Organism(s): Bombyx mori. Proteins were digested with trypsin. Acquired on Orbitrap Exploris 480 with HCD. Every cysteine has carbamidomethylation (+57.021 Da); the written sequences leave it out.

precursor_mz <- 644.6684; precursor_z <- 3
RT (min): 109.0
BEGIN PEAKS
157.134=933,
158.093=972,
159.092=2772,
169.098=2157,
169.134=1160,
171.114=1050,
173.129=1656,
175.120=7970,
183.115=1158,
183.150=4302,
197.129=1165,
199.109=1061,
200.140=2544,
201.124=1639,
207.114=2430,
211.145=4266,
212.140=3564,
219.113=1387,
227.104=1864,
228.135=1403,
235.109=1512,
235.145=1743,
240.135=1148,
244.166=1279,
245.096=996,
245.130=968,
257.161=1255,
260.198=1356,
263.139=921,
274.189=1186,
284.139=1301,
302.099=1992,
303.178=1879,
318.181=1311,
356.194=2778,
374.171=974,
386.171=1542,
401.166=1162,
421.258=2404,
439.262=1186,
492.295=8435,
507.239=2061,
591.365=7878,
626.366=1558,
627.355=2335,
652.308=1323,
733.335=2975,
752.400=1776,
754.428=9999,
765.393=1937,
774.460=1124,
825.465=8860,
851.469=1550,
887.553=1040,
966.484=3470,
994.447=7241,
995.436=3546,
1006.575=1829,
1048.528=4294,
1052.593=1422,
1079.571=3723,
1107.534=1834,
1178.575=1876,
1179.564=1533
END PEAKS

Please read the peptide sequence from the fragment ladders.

Precursor: m/z 644.6684; charge: 3+; neutral mass: 1930.983 Da.

y ions: C-terminus first, starting mass water plus a proton (19.018):
y1 175.120: +156.102 = R
y2 274.189: +99.069 = V
y3 421.258: +147.069 = F
y4 492.295: +71.037 = A
y5 591.365: +99.070 = V
y6 754.428: +163.063 = Y
y7 825.465: +71.037 = A
y? 1052.593: +227.128 = a gap (could be A + R, or L/I + N, or Q + V, in either order)
The gap from the last y ion to the whole peptide (MH+) is 879.40, which corresponds to an open gap

b ions read from the N-terminal end; the starting point is a proton (1.007):
b2 200.140: +199.133 = a gap (could be A + K, in either order)
b4 507.239: +307.099 = a gap (could be C(+57.02) + F, in either order)
b6 733.335: +226.096 = a gap (could be E + P, in either order)
b? 994.447: +261.112 = a gap (could be F + N, in either order)
b? 1107.534: +113.087 = L/I
b? 1178.575: +71.041 = A

Between the cleavages of b 733.335 and y 1052.593, by the precursor mass: 147.07 = F
Between the cleavages of b 994.447 and y 1052.593, by the precursor mass: 114.04 = tentatively N, or G + G

Partial sequence: <199.133><307.099><226.096>F<114.04>LAYVAFVR. Read L as L or I.

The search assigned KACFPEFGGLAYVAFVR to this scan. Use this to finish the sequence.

199.133 = KA (calculated 199.132)
307.099 = C(cam)F (calculated 307.099)
226.096 = PE (calculated 226.095)
114.04 = GG (calculated 114.043)
Calculated mass 1930.976 Da; observed 1930.983 Da.

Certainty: 99%
Marked peaks: y1-NH3+ at 158.093; int(GL) at 171.114; y1+ at 175.120; b2-NH3+ at 183.115; int(PE-CO) at 199.109; b2+ at 200.140; int(AY-CO) at 207.114; int(AF) at 219.113; int(PE) at 227.104; int(GGL) at 228.135; int(AY) at 235.109; int(YV-CO) at 235.145; int(FP) at 245.130; y2-NH3+ at 257.161; int(YV) at 263.139; y2+ at 274.189; int(VAF) at 318.181; int(FPE) at 374.171; y3+ at 421.258; y4+ at 492.295; b4+ at 507.239; y5+ at 591.365; b6+ at 733.335; y6+ at 754.428; y7+ at 825.465; b9+ at 994.447; y10+ at 1052.593; b10+ at 1107.534; b11+ at 1178.575